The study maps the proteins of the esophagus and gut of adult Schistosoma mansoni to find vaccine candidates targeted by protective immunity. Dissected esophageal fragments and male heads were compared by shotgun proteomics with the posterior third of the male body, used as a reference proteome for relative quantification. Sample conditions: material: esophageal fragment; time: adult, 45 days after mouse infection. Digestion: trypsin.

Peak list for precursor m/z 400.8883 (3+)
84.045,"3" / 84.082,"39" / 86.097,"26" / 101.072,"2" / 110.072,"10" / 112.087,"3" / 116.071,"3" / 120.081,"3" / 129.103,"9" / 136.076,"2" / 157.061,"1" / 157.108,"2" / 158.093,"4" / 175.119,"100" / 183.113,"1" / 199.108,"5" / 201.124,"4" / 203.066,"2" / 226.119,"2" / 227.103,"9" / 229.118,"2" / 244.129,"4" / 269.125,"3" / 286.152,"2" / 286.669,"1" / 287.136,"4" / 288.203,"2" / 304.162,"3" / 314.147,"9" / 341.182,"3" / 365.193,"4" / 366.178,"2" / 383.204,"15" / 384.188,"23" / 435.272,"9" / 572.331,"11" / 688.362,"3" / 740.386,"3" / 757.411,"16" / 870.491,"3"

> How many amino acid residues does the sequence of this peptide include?
The peptide has 10 residues.

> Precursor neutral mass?
The neutral mass is 1199.643 Da, from (m/z − 1.00728) × 3.

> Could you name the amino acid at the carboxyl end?
R, arginine.

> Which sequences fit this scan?
1) KSDIGQHFLR (highly likely)
2) KDSIGQHFLR (less likely)
These differ by one swap of neighbours.

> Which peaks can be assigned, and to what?
84.045 [imm Q-NH3]; 84.082 [imm K-NH3]; 86.097 [imm L/I]; 101.072 [imm Q]; 110.072 [imm H]; 112.087 [imm R-NH3]; 120.081 [imm F]; 157.108 [y1-H2O]; 158.093 [y1-NH3]; 175.119 [y1]; 199.108 [b2-NH3]; 201.124 [int DI-CO]; 203.066 [int SD]; 229.118 [int DI]; 286.669 [y4 2+]; 288.203 [y2]; 435.272 [y3]; 572.331 [y4]; 740.386 [y6-NH3]; 757.411 [y6]; 870.491 [y7]

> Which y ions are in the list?
y1, y2, y3, y4, y6 and y7.